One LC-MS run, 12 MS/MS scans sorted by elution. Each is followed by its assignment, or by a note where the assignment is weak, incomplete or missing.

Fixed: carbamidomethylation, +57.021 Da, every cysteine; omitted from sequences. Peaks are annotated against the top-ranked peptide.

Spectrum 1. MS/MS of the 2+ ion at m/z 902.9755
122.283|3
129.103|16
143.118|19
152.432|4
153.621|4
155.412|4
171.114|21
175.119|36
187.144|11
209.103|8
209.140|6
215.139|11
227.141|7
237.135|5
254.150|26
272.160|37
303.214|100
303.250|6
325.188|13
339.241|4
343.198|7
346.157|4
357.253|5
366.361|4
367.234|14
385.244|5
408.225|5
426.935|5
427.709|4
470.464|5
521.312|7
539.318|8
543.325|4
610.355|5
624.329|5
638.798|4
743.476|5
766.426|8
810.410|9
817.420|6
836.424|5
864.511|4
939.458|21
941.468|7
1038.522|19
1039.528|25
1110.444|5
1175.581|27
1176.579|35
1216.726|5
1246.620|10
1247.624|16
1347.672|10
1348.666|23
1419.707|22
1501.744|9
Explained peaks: y1 at 175.12; y2 at 303.21; y8 at 1039.53; y9 at 1176.58; y10 at 1247.62; y11 at 1348.67; y12 at 1419.71; y14^2 at 817.42; b2 at 171.11; b3 at 272.16; b4 at 385.24; b9 at 864.51; b14 at 1501.74; b3-H2O at 254.15; b4-H2O at 367.23; b6-H2O at 539.32; b7-H2O at 610.36; a2 at 143.12; a4 at 357.25; internal HV-CO at 209.14; internal HV at 237.14
Ranking:
1. GITIATAHVEYETDKR picked at isotope +1	fairly confident
Molecular formula: C78H126N22O27; Residues whose order the peaks leave open: G1-I2, E10-D14

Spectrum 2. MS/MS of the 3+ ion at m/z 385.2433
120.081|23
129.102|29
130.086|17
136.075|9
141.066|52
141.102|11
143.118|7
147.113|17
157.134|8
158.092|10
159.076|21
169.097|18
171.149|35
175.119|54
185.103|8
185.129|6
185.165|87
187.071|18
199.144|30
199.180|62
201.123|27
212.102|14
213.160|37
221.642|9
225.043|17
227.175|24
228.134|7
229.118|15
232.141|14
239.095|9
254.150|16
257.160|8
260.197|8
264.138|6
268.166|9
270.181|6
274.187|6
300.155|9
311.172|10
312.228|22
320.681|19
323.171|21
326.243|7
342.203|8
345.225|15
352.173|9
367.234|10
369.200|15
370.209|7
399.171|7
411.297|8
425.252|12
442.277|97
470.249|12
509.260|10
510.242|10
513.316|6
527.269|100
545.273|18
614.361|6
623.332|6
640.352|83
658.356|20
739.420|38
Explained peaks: y1 at 175.12; y2 at 274.19; y3 at 345.23; y4 at 442.28; y4^2 at 221.64; y5 at 513.32; y5^2 at 257.16; y6 at 614.36; b2 at 199.14; b3 at 312.23; b4 at 411.30; y1-NH3 at 158.09; y4-NH3 at 425.25; a2 at 171.15; internal PAV at 268.17
Ranking:
1. VVIVQTAPAVR picked at isotope +1	confident
Molecular formula: C52H93N15O14; Residues whose order the peaks leave open: none

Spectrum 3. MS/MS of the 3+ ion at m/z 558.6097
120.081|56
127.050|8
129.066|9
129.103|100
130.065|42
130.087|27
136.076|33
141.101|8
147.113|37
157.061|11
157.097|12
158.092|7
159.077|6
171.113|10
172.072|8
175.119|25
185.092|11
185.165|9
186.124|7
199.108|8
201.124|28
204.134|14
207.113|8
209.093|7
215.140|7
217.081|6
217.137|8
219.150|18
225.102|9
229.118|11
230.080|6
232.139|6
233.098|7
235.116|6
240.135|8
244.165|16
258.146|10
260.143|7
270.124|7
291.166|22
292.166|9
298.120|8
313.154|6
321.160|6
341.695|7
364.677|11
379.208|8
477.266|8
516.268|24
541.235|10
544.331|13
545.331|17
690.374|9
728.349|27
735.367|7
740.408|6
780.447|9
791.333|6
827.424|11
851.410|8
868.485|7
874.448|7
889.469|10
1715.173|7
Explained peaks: y1 at 175.12; y2 at 232.14; y3 at 379.21; y4 at 516.27; y6 at 728.35; y6^2 at 364.68; b2 at 260.14; y1-NH3 at 158.09; F immonium at 120.08
Ranking:
1. KMLSEGGEIPDHFGR picked at isotope +1	fairly confident
Molecular formula: C72H113N21O23S; Residues whose order the peaks leave open: K1-M2, L3-I9, P10-D11

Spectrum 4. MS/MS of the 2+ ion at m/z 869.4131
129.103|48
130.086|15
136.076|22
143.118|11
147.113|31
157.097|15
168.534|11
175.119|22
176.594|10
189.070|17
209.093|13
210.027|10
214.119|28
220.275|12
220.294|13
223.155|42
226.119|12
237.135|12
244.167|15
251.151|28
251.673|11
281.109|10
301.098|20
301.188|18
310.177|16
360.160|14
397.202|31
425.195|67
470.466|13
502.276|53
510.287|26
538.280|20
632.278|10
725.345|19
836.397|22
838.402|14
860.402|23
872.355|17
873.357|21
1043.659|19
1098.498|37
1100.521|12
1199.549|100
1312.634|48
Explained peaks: y1 at 175.12; y4 at 502.28; y10 at 1098.50; y11 at 1199.55; y12 at 1312.63; y13^2 at 725.35; b2 at 189.07; b4 at 425.20; b5 at 538.28; a4 at 397.20; a5 at 510.29; precursor-NH3^2 at 860.40; internal NV at 214.12; internal HI-CO at 223.16; internal VH at 237.14; internal HI at 251.15; Y immonium at 136.08
Ranking:
1. GMVHITGGGFYDNVNR picked at isotope +1	fairly confident
Molecular formula: C75H113N23O23S; Residues whose order the peaks leave open: G1-M2, G7-D12, N13-N15

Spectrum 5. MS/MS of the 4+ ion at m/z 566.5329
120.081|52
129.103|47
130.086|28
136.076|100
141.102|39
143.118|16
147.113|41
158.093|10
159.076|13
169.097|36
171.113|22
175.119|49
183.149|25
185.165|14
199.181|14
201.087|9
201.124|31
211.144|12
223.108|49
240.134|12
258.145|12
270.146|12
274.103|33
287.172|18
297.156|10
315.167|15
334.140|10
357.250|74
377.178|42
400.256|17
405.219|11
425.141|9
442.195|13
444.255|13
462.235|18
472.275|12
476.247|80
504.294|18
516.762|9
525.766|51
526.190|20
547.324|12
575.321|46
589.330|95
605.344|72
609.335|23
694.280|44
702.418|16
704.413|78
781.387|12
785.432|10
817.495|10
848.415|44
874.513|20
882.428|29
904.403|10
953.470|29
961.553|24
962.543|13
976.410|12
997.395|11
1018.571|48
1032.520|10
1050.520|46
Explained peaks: y1 at 147.11; y3 at 357.25; y4 at 472.28; y5 at 609.34; b4 at 462.24; b5 at 575.32; b8 at 848.42; y1-H2O at 129.10; y1-NH3 at 130.09; b4-NH3^2 at 223.11; a5 at 547.32; internal PAT at 270.15; internal TGN[+0.9840] at 274.10; internal FEG at 334.14; F immonium at 120.08; Y immonium at 136.08
Ranking:
1. KFEGITGN[+0.9840]MSYPATGPHDPIK picked at isotope +2	leaning
2. KFEGITGNMSYPATGPHDPIK picked at isotope +3	doubtful
A deamidated peptide is hard to tell from a heavier isotope of the unmodified one.

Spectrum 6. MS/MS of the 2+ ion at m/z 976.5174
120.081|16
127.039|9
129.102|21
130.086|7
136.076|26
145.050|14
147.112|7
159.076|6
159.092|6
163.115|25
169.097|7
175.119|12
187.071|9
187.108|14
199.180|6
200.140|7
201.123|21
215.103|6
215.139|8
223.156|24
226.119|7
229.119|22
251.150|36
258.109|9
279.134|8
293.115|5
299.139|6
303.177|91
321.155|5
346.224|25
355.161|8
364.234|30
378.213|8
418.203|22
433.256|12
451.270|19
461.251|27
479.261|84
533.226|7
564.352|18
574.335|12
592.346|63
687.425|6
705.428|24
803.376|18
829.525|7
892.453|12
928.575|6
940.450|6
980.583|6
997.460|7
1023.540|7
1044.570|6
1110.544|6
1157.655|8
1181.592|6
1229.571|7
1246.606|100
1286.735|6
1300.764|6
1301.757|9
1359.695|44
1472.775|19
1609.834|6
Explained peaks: y1 at 175.12; y2 at 303.18; y3 at 418.20; y4 at 533.23; y7 at 892.45; y10 at 1246.61; y11 at 1359.70; y12 at 1472.78; y13 at 1609.83; b2 at 229.12; b4 at 479.26; b5 at 592.35; b6 at 705.43; y10-NH3 at 1229.57; b4-H2O at 461.25; b5-H2O at 574.34; b6-H2O at 687.43; a2 at 201.12; a4 at 451.27; a5 at 564.35; internal VD-CO at 187.11; internal VD at 215.10; internal IH-CO at 223.16; internal PQ at 226.12; internal IH at 251.15; internal QE at 258.11; internal PQE at 355.16; internal IHI at 364.23; F immonium at 120.08
Ranking:
1. EVIHILPQEFIVDDQR picked at isotope +1	confident
Molecular formula: C88H139N23O27; Residues whose order the peaks leave open: E1-V2, P7-E9, F10-V12

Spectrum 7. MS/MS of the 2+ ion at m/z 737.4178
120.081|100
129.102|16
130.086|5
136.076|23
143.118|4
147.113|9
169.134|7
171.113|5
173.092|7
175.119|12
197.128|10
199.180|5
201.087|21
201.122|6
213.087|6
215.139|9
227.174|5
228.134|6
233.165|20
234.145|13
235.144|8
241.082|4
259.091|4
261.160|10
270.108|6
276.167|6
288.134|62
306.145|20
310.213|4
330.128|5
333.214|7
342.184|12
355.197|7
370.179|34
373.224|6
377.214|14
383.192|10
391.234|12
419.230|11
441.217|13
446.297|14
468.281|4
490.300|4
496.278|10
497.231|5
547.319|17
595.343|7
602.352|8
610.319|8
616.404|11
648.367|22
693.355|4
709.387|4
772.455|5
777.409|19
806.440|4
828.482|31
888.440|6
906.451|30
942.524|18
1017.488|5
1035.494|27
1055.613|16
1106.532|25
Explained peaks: none
Ranking: unassigned

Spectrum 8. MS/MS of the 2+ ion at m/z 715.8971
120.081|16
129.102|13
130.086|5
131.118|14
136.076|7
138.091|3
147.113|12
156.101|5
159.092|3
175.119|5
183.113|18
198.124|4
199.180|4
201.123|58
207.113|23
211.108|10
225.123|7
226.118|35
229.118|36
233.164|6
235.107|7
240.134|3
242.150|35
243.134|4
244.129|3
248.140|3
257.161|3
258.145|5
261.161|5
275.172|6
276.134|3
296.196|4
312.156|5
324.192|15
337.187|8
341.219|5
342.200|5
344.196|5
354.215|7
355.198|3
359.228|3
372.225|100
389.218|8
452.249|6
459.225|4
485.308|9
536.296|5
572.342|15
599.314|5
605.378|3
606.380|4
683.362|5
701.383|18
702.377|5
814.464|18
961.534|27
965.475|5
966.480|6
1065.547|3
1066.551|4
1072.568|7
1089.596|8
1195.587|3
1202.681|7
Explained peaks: none
Ranking: none found

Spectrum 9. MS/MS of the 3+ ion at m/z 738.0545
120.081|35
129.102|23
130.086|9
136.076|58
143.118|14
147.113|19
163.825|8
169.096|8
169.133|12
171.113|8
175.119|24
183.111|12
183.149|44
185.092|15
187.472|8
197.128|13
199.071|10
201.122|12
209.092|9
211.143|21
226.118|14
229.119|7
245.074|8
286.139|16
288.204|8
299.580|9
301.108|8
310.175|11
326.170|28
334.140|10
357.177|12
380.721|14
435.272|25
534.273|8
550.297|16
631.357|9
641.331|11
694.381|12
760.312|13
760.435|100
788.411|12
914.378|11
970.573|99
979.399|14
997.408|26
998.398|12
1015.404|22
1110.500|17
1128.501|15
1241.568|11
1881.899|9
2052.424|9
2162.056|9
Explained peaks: y1 at 175.12; y2 at 288.20; y3 at 435.27; y4 at 550.30; y6 at 760.44; y6^2 at 380.72; y8 at 970.57; b9 at 914.38; b10 at 1015.40; b11 at 1128.50; b12 at 1241.57; b10-H2O at 997.41; b11-H2O at 1110.50; internal LP-CO at 183.15; internal LD-CO at 201.12; internal LP at 211.14; internal LD at 229.12; internal PLD at 326.17; F immonium at 120.08
Ranking:
1. EM[+15.9949]AAESHAATILPIPLDFIR picked at isotope +1	fairly confident
Molecular formula: C99H159N25O30S; Residues whose order the peaks leave open: E1-A9, P13-I14, P15-L16

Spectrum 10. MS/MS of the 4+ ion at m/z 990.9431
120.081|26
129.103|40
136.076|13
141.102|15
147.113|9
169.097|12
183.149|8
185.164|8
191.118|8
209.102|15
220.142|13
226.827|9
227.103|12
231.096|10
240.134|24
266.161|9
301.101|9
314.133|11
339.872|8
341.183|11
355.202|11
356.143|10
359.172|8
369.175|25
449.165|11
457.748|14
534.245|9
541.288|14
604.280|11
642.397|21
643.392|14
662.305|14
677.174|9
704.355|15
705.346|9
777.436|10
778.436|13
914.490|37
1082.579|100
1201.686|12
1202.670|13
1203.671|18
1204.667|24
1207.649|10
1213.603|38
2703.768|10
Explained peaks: y1 at 147.11; y4 at 541.29; y5 at 704.36; y7 at 914.49; y7^2 at 457.75; y9 at 1082.58; b3 at 355.20; y1-H2O at 129.10; y2-H2O at 266.16; b2-H2O at 240.13; b3-H2O^2 at 169.10; internal AH at 209.10; internal PE at 227.10; internal TE at 231.10; internal PEE at 356.14; F immonium at 120.08; Y immonium at 136.08
Ranking:
1. EKPEEQGAGDQGMMFGFACTETETLMPAPIYWAHK picked at isotope +3	doubtful
2. EKPEEQ[+0.9840]GAGDQGMMFGFACTETETLMPAPIYWAHK picked at isotope +2	doubtful
3. EKPEEQGAGDQ[+0.9840]GMMFGFACTETETLMPAPIYWAHK picked at isotope +2	doubtful
A deamidated peptide is hard to tell from a heavier isotope of the unmodified one.

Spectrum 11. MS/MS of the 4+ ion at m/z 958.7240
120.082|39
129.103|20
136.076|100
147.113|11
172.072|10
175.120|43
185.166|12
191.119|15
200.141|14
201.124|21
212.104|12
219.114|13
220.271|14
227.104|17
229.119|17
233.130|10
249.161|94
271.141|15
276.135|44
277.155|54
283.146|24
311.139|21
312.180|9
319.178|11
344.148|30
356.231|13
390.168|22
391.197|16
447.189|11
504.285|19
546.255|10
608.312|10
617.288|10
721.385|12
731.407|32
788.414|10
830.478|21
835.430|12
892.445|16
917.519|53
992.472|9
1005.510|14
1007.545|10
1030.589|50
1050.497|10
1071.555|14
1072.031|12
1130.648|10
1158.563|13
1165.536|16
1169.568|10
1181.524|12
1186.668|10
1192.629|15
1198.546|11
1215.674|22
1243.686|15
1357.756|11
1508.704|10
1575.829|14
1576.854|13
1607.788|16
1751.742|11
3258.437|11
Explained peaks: y1 at 175.12; y3 at 391.20; y4 at 504.29; y6 at 731.41; y7 at 830.48; y8 at 917.52; y9 at 1030.59; y14 at 1575.83; y14^2 at 788.41; b2 at 277.16; b11 at 1169.57; b16^2 at 892.45; a2 at 249.16; internal GN at 172.07; internal FA-CO at 191.12; internal LS at 201.12; internal FA at 219.11; internal EV at 229.12; internal VGN at 271.14; internal PYGE at 447.19; internal PYGEV at 546.26; F immonium at 120.08; Y immonium at 136.08
Ranking:
1. LYVGNLSFSSTEDDVRDHFAPYGEVISVNLITDR picked at isotope +3	leaning
2. LYVGN[+0.9840]LSFSSTEDDVRDHFAPYGEVISVNLITDR picked at isotope +2	doubtful
A deamidated peptide is hard to tell from a heavier isotope of the unmodified one.

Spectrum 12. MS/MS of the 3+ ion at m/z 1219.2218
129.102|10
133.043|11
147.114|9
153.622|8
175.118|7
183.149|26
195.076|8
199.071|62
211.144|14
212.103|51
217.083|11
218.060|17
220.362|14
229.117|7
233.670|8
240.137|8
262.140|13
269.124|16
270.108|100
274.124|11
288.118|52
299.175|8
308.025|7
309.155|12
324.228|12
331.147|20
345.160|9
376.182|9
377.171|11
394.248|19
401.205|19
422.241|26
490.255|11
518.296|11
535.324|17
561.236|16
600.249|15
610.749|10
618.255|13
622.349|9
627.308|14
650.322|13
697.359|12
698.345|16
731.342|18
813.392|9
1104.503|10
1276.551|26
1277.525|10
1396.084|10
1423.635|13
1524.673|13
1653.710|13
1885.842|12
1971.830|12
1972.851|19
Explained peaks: y1 at 147.11; y2 at 262.14; y3 at 377.17; y14 at 1653.71; y17 at 1972.85; b2 at 217.08; b3 at 288.12; b4 at 401.21; b5 at 561.24; b6 at 618.26; b7 at 731.34; y1-H2O at 129.10; b2-H2O at 199.07; b3-H2O at 270.11; b6-H2O at 600.25; internal LGQ at 299.18; internal PNP at 309.16; internal PIL at 324.23; internal LCG at 331.15; internal ALC at 345.16; internal PNPI at 422.24; internal PNPIL at 535.32; C(cam) immonium at 133.04
Ranking:
1. DTALCGLGQTMPNPILSTMDTFANEYEAHVDDK picked at isotope +1	fairly confident
Molecular formula: C155H240N40O56S3; Residues whose order the peaks leave open: D1-T2, G8-L16, S17-M19, D20-V30

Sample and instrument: Cleavage enzyme: trypsin. Mass spectrometer Q Exactive, fragmentation HCD.